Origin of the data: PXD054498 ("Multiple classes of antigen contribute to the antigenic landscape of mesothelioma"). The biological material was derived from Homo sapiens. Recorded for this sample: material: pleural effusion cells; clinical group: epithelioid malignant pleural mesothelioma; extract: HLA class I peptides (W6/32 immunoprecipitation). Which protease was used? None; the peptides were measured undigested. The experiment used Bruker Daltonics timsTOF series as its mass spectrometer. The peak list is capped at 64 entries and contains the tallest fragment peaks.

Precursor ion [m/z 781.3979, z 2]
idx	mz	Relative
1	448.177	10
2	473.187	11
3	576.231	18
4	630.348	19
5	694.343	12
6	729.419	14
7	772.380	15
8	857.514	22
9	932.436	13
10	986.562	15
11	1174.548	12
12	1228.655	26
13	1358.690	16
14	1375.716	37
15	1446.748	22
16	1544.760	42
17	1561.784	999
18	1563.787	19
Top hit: DAFNQEKVNQIQK, probability 0.99
Elemental formula: C67H108N20O23
Monoisotopic mass: 1560.7896 Da
Backbone bonds with an ion: 9 of 12
Protein: Bridging integrator 3 (BIN3, Q9NQY0)
Protein positions: 93-105
Organism: Homo sapiens
Observed mass: 1560.781 Da
Peak annotations:
  448.18 b4
  576.23 b5
  630.35 y5
  729.42 y6
  772.38 prec-H2O++
  857.51 y7
  932.44 b8
  986.56 y8
  1174.55 b10
  1228.66 y10
  1358.69 y11-NH3
  1375.72 y11
  1446.75 y12
  1561.78 prec